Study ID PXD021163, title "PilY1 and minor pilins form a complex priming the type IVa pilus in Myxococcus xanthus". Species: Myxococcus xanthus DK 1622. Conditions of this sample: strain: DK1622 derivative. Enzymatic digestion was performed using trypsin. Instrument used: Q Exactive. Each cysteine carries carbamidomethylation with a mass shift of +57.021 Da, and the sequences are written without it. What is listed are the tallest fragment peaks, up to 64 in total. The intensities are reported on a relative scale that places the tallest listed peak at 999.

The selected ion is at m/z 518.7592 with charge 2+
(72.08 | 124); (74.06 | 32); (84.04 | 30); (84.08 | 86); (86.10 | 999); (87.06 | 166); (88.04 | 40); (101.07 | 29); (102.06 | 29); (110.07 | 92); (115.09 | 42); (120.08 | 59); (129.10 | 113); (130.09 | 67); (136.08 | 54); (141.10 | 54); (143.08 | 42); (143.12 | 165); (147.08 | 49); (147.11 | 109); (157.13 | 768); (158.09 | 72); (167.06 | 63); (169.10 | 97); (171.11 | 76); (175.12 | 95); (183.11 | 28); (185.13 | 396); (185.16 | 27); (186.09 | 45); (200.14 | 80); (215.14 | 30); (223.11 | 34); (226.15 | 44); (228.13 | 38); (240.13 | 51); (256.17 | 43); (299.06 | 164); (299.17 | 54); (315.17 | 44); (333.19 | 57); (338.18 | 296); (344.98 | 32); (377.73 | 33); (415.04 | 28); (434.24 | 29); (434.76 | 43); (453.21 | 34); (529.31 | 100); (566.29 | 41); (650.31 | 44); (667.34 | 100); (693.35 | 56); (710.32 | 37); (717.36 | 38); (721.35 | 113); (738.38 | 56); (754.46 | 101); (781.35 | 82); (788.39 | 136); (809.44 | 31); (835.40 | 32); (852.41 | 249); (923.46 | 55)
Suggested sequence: ALAAEM[Oxidation]TWK
ID confidence: 99%
Mods: oxidation on M6 | Error: -2.0 ppm | Share of listed intensity explained: 52% | Species: Myxococcus xanthus
Assigned peaks:
- imm(T), 74.06
- imm(E-H2O), 84.04
- imm(K-NH3), 84.08
- imm(L/I), 86.10
- imm(E), 102.06
- int AA-CO, 115.09
- y1-H2O, 129.10
- y1-NH3, 130.09
- int AA, 143.08
- y1, 147.11
- a2, 157.13
- b2, 185.13
- b3, 256.17
- y2, 333.19
- y3, 434.24
- y5, 710.32
- y6-CH4SO, 717.36
- y6, 781.35
- y7-CH4SO, 788.39
- y7, 852.41
Probable co-eluting peptide: LANATLDYR/2 at m/z 518.78, with y1 175.12, b3 299.17, y2 338.18, y3 453.21, y4 566.29, y5 667.34, y6 738.38, y8 923.46